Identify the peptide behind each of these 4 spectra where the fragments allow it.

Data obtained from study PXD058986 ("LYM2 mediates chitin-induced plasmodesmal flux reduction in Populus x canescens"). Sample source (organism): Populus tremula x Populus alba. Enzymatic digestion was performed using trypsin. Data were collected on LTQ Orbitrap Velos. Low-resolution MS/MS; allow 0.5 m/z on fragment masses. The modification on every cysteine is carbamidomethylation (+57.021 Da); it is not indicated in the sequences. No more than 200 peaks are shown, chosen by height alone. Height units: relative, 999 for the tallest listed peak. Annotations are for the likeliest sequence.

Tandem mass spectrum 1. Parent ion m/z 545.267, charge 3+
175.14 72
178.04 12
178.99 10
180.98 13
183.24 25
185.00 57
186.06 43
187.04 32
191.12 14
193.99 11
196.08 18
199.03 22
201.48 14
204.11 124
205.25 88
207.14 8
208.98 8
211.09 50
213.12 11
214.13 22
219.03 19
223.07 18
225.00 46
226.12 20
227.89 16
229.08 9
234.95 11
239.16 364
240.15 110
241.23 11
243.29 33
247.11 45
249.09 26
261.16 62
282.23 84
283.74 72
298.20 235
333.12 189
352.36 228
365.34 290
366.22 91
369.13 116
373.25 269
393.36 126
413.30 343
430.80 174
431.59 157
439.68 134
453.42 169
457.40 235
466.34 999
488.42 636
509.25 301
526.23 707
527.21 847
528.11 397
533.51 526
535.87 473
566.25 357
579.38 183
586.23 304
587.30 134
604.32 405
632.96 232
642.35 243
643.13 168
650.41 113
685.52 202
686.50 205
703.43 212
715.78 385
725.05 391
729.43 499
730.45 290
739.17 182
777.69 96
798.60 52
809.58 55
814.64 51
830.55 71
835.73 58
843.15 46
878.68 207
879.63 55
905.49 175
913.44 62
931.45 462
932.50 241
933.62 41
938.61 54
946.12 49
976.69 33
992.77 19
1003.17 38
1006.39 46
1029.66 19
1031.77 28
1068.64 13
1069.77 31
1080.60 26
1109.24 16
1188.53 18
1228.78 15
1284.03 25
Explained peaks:
204.11: y2 +GK
566.25: y5 +SQF
283.74: y5++
729.43: y6 +Y
365.34: y6++
931.45: y8 +N[Deamidated]S
466.34: y8++
725.05: y13++
333.12: b3 +NAF
604.32: b6 +LSA
703.43: b7 +V
352.36: b7++
905.49: b9 +N[Deamidated]S
453.42: b9++
715.78: b13++
913.44: y8-H2O
457.40: y8-H2O++
642.35: b12++ or y12-H2O++
730.45: y6 isotope
932.50: y8 isotope
Sequences that fit:
1) NAFLSAVN[Deamidated]SYSQFGK | 0.98
Molecular formula: C74H108N18O24
Bond coverage: 7 of 14

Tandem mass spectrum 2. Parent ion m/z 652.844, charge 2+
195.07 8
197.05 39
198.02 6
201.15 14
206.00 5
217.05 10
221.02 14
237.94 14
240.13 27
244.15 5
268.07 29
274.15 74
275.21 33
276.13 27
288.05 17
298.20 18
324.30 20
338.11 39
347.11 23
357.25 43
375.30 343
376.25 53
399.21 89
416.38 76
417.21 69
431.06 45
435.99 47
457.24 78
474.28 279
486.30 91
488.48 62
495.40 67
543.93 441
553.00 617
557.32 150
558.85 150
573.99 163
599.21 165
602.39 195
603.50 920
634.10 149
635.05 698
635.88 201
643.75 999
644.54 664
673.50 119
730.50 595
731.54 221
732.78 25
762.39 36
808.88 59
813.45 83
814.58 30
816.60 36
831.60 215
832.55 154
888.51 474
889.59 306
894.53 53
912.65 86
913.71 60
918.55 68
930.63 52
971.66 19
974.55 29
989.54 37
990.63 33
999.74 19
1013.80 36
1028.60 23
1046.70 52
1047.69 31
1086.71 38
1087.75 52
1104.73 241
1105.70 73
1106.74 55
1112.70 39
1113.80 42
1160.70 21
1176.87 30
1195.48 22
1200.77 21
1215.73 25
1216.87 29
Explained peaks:
274.15: y2 +VR
375.30: y3 +T
602.39: y5 +QV
673.50: y6 +A
730.50: y7 +G
831.60: y8 +T
888.51: y9 +G
989.54: y10 +T
495.40: y10++
1104.73: y11 +N[Deamidated]
553.00: y11++
603.50: y12++ +T
201.15: b2 +VT
417.21: b4 +N[Deamidated]T
930.63: b10
357.25: y3-H2O
486.30: y10-H2O++
1086.71: y11-H2O
543.93: y11-H2O++
298.20: b3-H2O
399.21: b4-H2O
457.24: b5-NH3
557.32: b6-H2O
813.45: b9-H2O
912.65: b10-H2O
1112.70: b12-H2O
474.28: b5 or y4
643.75: precursor-H2O++
376.25: y3 isotope
731.54: y7 isotope
889.59: y9 isotope
913.71: b10-H2O isotope
1105.70: y11 isotope
Sequences that fit:
1) VTN[Deamidated]TGTGAQVTVR | 0.99
Molecular formula: C53H93N17O21
Bond coverage: 10 of 12

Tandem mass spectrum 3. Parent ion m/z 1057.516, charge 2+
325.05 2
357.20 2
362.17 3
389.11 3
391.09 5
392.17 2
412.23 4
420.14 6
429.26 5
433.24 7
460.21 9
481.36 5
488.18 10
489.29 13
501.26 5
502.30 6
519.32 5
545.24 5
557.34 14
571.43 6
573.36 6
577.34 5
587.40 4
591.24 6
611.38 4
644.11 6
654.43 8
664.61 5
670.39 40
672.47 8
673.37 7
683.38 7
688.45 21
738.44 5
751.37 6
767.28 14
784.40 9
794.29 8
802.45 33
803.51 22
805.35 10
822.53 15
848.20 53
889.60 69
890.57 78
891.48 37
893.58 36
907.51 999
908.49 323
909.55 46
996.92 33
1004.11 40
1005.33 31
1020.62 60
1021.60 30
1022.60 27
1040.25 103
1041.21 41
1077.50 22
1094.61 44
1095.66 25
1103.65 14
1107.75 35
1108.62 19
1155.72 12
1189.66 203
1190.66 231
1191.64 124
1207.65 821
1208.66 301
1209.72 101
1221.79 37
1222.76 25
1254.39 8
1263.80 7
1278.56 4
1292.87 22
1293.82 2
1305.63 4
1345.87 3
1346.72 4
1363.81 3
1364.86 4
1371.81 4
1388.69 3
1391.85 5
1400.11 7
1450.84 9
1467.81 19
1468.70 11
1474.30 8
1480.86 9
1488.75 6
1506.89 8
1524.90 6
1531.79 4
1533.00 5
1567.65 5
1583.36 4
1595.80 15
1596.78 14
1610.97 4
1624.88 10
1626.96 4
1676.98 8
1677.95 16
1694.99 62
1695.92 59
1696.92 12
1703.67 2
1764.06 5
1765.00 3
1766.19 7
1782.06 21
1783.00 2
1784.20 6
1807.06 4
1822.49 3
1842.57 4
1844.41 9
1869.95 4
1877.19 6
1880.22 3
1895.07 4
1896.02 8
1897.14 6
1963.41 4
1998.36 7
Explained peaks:
1094.61: y10
1207.65: y11 +L
907.51: b7
1020.62: b8 +L
1107.75: b9 +S
1077.50: y10-NH3
1189.66: y11-H2O
1190.66: y11-NH3
889.60: b7-H2O
890.57: b7-NH3
891.48: b7-NH3 isotope
908.49: b7 isotope
1021.60: b8 isotope
1095.66: y10 isotope
1108.62: b9 isotope
1191.64: y11-NH3 isotope
1208.66: y11 isotope
Sequences that fit:
1) MLQ[Deamidated]CIFILSDSGEVMLEK | 0.35
2) MLQ[Deamidated]CIFLLSDSGEVMLEK | 0.35
3) anything else | 0.30
The I/L forms fit the peaks equally well.

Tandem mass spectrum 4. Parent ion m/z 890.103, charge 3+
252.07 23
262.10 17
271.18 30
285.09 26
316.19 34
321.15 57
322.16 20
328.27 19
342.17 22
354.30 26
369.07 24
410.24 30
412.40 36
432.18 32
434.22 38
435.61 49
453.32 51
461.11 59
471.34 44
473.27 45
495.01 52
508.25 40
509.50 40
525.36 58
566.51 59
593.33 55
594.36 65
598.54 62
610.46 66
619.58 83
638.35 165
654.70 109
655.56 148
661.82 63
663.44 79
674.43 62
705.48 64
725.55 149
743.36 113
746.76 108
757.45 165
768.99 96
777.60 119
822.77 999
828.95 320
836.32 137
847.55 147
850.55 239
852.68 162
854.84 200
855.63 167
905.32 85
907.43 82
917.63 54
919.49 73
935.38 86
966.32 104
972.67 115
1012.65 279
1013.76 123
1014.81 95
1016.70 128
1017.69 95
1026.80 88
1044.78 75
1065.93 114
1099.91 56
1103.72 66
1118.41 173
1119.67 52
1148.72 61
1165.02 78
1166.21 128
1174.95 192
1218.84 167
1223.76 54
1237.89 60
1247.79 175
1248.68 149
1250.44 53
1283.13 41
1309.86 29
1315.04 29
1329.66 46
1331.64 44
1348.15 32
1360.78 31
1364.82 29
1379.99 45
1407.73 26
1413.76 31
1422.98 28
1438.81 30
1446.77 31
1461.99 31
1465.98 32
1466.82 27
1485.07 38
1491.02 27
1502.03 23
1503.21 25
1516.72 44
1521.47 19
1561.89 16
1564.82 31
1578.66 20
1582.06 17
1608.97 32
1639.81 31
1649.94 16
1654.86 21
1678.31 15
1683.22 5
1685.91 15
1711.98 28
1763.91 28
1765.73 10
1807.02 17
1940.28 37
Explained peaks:
321.15: y3 +SSK
638.35: y6 +GFL
725.55: y7 +S
509.50: y9++ +EY
1247.79: y11 +DD
1360.78: y12 +L
828.95: y15++ +PQA
598.54: b5
1012.65: b8 +WDL
1237.89: b10 +PQ
619.58: b10++
768.99: b13++ +ALD
972.67: b16++ +DEY
1044.78: b18++ +SG
1118.41: b19++ +F
1174.95: b20++ +L
1013.76: b8 isotope
1248.68: y11 isotope
Sequences that fit:
1) VTLFHWDLPQALDDEYSGFLSSK | 0.99
Molecular formula: C124H178N28O38
Bond coverage: 12 of 22
Specificity: one end was not made by the enzyme